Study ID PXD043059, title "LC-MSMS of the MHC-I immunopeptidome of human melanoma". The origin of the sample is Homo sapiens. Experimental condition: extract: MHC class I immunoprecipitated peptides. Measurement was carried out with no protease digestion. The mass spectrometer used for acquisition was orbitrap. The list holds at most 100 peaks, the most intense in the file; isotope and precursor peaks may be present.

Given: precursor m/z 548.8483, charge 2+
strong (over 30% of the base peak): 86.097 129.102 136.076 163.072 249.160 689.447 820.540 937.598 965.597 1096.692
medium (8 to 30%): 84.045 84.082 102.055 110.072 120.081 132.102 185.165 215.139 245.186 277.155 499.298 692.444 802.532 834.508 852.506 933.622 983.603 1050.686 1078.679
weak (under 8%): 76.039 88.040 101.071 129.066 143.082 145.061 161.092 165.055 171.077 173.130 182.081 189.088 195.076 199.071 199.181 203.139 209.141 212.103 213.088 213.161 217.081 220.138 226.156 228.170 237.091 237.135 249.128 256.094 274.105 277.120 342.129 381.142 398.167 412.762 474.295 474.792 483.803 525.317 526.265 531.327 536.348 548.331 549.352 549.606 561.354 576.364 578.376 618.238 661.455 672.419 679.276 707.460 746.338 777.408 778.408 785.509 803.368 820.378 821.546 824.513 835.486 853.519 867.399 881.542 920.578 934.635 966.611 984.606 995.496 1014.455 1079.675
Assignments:
132.102 → y1
245.186 → y2
536.348 → y4
692.444 → y5
820.540 → y6
933.622 → y7
277.155 → b2
561.354 → b4
689.447 → b5
852.506 → b6
965.597 → b7
672.419 → b5-NH3
834.508 → b6-H2O
835.486 → b6-NH3
474.295 → b7-H2O^2+
474.792 → b7-NH3^2+
249.160 → a2
661.455 → a5
824.513 → a6
937.598 → a7
1096.692 → p
576.364 → int. KRKY
84.082 → immonium K-NH3
86.097 → immonium L/I
136.076 → immonium Y
821.546 → y6 13C
Best match: YLKRKYLL
Certainty: 98%
PTMs: none | Formula: C54H89N13O11 | Calculated mass: 1095.6805 Da | Share of listed intensity explained: 59% | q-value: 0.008 | Species: Homo sapiens | Neutral mass: 1095.682 Da | Residues whose order the peaks leave open: none